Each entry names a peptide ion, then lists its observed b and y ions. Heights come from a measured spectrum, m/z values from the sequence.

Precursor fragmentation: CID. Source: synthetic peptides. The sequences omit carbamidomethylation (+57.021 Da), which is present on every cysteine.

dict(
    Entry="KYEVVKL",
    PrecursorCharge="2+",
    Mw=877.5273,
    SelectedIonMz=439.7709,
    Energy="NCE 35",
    mz=np.array([132.102,260.197,292.166,294.192,310.176,359.265,374.224,375.723,458.334,520.277,587.376,619.345,747.440,750.440]),
    RelativeIntensity=np.array([5,27,7,1,1,9,4,3,11,11,33,100,32,91]),
    label=["y1","y2","b2","y5^2","b5^2","y3","b6^2","y6^2","y4","b4","y5","b5","b6","y6"]
)

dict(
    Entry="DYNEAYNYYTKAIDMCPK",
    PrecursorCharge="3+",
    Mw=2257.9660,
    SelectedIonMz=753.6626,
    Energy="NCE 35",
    mz=np.array([244.166,268.122,279.098,325.635,382.177,393.140,404.196,481.744,522.183,532.267,535.237,593.220,613.799,650.264,695.331,713.302,763.348,805.362,833.884,834.385,862.876,869.402,870.326,928.396,933.924,962.480,990.945,1008.411,1033.390,1056.938,1063.527,1072.477,1196.453,1226.591,1297.501,1389.654,1425.596,1496.633,1609.717]),
    RelativeIntensity=np.array([7,1,8,1,2,5,3,5,14,7,19,18,9,54,10,22,27,18,95,95,8,81,47,3,40,3,100,7,7,1,4,2,3,2,4,1,1,7,1]),
    label=["y2","y4^2","b2","y5^2","y6^2","b3","y3","y8^2","b4","y9^2","y4","b5","y10^2","y5","y11^2","b11^2","y6","b13^2","y13^2","y7","b14^2","y14^2","b7","b15^2","y15^2","y8","y16^2","b16^2","b8","b17^2","y9","y17^2","b9","y10","b10","y11","b11","b12","b13"]
)

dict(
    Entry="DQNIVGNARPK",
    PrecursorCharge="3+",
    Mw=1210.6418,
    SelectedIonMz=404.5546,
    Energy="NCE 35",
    mz=np.array([147.113,236.156,244.093,244.166,293.177,321.688,358.136,371.222,427.764,471.220,471.304,484.749,484.785,533.275,548.815,570.288,585.347,627.310,642.368,741.353,741.437,968.491,968.564]),
    RelativeIntensity=np.array([1,2,29,29,2,27,6,59,26,12,12,100,100,1,1,2,1,1,4,2,2,1,1]),
    label=["y1","y4^2","b2","y2","y5^2","y6^2","b3","y7^2","y8^2","b4","y4","b9^2","y9^2","b10^2","y10^2","b5","y5","b6","y6","b7","y7","b9","y9"]
)

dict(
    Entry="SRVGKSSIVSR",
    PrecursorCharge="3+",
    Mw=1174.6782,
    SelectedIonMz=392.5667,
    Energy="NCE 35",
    mz=np.array([172.108,175.119,181.113,237.655,244.140,262.151,264.666,281.171,308.182,343.209,351.698,361.219,400.230,408.240,417.246,457.775,466.780,474.303,528.325,561.336,615.357,648.367,702.389,776.462,815.473,833.484]),
    RelativeIntensity=np.array([1,9,1,2,7,15,8,1,20,9,9,100,13,8,11,3,7,25,44,16,3,9,1,1,1,1]),
    label=["b3^2","y1","y3^2","y4^2","b2","y2","b5^2","y5^2","b6^2","b3","b7^2","y3","b4","b8^2","y8^2","b9^2","y9^2","y4","b5","y5","b6","y6","b7","y7","b8","y8"]
)

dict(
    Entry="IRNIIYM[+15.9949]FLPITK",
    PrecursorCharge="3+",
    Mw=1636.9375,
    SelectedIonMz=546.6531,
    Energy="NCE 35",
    mz=np.array([181.126,229.652,248.160,249.163,270.192,286.194,305.705,359.729,361.245,384.235,387.237,433.246,458.297,460.755,497.319,514.778,534.289,571.320,571.381,590.831,610.404,627.862,639.357,684.883,695.899,718.450,746.423,762.934,773.467,865.485,920.502,1028.548,1067.571,1141.633,1180.655,1390.792]),
    RelativeIntensity=np.array([1,5,4,2,1,2,6,4,1,2,9,34,56,52,21,100,34,34,34,36,58,1,3,1,3,78,11,1,18,20,4,15,5,1,1,1]),
    label=["y3^2","y4^2","y2","b4^2","b2","y5^2","b5^2","y6^2","y3","b3","b6^2","y7^2","y4","b7^2","b4","y8^2","b8^2","y9^2","y5","b9^2","b5","y10^2","b10^2","y11^2","b11^2","y6","b12^2","y12^2","b6","y7","b7","y8","b8","y9","b9","b11"]
)

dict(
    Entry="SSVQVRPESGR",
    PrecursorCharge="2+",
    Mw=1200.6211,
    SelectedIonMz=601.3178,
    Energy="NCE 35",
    mz=np.array([175.071,175.119,232.140,273.138,274.140,319.172,329.188,351.188,400.722,402.198,442.235,448.215,464.752,501.267,514.262,514.286,545.268,557.802,657.368,701.369,754.421,800.437,883.463,928.496,970.495,1027.517,1027.564,1114.596]),
    RelativeIntensity=np.array([7,7,3,2,5,80,1,5,5,11,1,5,10,11,12,12,100,4,40,4,4,3,86,1,4,19,19,1]),
    label=["b2","y1","y2","y5^2","b3","y3","b6^2","y6^2","y7^2","b4","b8^2","y4","y8^2","b5","b10^2","y9^2","y5","y10^2","b6","y6","b7","y7","b8","y8","b9","b10","y9","y10"]
)

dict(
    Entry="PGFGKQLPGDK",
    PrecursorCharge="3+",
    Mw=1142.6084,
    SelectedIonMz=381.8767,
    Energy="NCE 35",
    mz=np.array([147.113,155.081,160.084,208.611,244.137,262.140,265.153,302.150,308.166,319.161,329.182,359.171,364.708,393.229,413.235,416.214,421.740,441.745,487.266,495.274,499.259,523.785,529.298,615.325,657.357,728.409,785.452,825.462,842.473,882.483]),
    RelativeIntensity=np.array([7,8,1,19,7,2,3,8,5,7,4,12,34,1,2,100,5,2,37,18,21,46,21,5,5,10,1,1,1,1]),
    label=["y1","b2","y3^2","y4^2","b5^2","y2","y5^2","b3","b6^2","y3","y6^2","b4","b7^2","y7^2","b8^2","y4","y8^2","b9^2","b5","y9^2","b10^2","y10^2","y5","b6","y6","b7","y7","b8","y8","b9"]
)

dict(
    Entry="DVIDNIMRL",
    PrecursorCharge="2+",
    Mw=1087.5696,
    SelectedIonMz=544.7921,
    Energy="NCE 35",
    mz=np.array([215.103,288.203,328.187,381.202,419.243,437.744,443.214,479.245,532.328,557.257,646.370,670.341,761.397,801.381,874.482,957.482]),
    RelativeIntensity=np.array([15,17,9,1,27,33,6,100,6,1,5,15,27,11,32,25]),
    label=["b2","y2","b3","y6^2","y3","y7^2","b4","b8^2","y4","b5","y5","b6","y6","b7","y7","b8"]
)

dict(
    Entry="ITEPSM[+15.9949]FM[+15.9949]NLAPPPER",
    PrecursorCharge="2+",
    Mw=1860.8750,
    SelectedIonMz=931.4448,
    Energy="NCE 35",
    mz=np.array([304.162,344.182,401.214,441.234,447.246,498.267,528.266,595.320,666.357,675.302,711.331,759.858,779.441,822.370,824.379,874.903,893.484,969.406,1040.519,1083.448,1187.588,1196.533,1267.570,1334.623,1364.622,1421.655,1461.675,1518.708,1558.728,1647.750,1687.771,1748.798]),
    RelativeIntensity=np.array([1,1,1,1,1,5,1,100,13,1,1,45,2,1,6,1,3,1,2,1,3,6,47,1,3,1,1,2,1,1,1,1]),
    label=["y2","b3","y3","b4","y8^2","y4","b5","y5","y6","b6","y12^2","y13^2","y7","b7","y14^2","y15^2","y8","b8","y9","b9","y10","b10","b11","y11","b12","y12","b13","y13","b14","y14","b15","y15"]
)

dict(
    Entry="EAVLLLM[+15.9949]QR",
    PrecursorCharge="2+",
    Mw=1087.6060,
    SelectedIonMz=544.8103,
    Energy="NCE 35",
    mz=np.array([175.119,201.087,282.152,300.155,303.178,338.694,395.236,413.239,444.770,450.213,480.289,526.324,563.297,639.408,676.381,786.443,789.465,888.534,914.502,959.571]),
    RelativeIntensity=np.array([2,5,7,14,15,1,48,10,17,48,6,24,100,15,53,8,32,4,3,1]),
    label=["y1","b2","y4^2","b3","y2","y5^2","y6^2","b4","y7^2","y3","y8^2","b5","y4","b6","y5","b7","y6","y7","b8","y8"]
)

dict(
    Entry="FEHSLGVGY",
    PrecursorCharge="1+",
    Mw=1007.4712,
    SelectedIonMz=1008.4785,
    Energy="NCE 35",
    mz=np.array([338.171,395.193,414.177,501.209,508.277,595.309,614.293,671.315,732.367,770.383,827.405,861.410]),
    RelativeIntensity=np.array([1,1,5,6,1,2,15,17,19,100,28,1]),
    label=["y3","y4","b3","b4","y5","y6","b5","b6","y7","b7","b8","y8"]
)

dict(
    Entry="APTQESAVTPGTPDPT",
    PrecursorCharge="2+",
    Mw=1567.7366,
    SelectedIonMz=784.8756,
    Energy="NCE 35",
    mz=np.array([270.145,332.145,398.203,429.198,527.246,530.246,587.267,614.278,684.320,685.315,784.384,785.368,884.436,885.431,955.473,982.484,1039.505,1042.505,1140.553,1171.548,1237.606,1299.606,1352.633,1400.654]),
    RelativeIntensity=np.array([1,1,1,15,3,2,2,2,100,43,1,1,3,74,1,1,1,1,11,1,1,1,3,1]),
    label=["b3","y3","b4","y4","b5","y5","y6","b6","y7","b7","b8","y8","y9","b9","y10","b10","b11","y11","b12","y12","b13","y13","b14","y14"]
)